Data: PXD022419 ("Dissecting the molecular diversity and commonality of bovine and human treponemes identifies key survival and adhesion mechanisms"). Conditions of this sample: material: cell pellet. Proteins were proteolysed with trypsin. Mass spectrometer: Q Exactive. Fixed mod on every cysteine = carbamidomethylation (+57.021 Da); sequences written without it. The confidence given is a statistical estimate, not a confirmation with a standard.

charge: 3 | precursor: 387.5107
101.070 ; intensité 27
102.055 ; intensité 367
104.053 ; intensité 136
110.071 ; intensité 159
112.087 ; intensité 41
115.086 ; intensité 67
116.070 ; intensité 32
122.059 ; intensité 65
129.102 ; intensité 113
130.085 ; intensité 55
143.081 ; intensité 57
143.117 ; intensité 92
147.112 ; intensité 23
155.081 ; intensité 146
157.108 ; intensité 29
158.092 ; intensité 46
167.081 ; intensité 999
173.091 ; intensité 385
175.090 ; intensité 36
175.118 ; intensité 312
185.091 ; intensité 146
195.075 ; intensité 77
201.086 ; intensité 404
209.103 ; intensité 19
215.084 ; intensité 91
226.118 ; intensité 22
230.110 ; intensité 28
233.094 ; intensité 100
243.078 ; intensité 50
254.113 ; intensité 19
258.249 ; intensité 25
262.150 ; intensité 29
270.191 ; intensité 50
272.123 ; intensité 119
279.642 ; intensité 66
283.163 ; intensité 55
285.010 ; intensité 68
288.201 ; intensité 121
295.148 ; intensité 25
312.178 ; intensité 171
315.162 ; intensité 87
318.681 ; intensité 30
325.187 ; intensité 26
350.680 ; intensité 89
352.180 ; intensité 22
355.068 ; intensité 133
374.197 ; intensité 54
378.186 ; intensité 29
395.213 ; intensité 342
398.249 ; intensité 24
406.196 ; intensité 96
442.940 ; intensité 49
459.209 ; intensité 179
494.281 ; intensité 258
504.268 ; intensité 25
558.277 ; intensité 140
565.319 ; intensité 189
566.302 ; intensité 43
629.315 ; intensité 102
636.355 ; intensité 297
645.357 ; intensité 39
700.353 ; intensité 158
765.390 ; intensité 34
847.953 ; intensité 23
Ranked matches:
- EMAEAAVM[+15.9949]HR	secure, 99%
Calculated mass: 1159.5114 Da | Error: -1.0 ppm | Backbone bonds with an ion: 6 of 9
Fragment matches:
175.12 → y1
312.18 → y2
459.21 → y3
230.11 → y3++
558.28 → y4
279.64 → y4++
629.32 → y5
315.16 → y5++
700.35 → y6
350.68 → y6++
157.11 → y1-H2O
158.09 → y1-NH3
295.15 → y2-NH3
395.21 → y3-CH4SO
494.28 → y4-CH4SO
565.32 → y5-CH4SO
283.16 → y5-CH4SO++
636.36 → y6-CH4SO
318.68 → y6-CH4SO++
406.20 → y7-H2O++
243.08 → b2-H2O
102.06 → a1
233.09 → a2
254.11 → int(AEA-H2O)
272.12 → int(AEA)
104.05 → imm M
110.07 → imm H
112.09 → imm R-NH3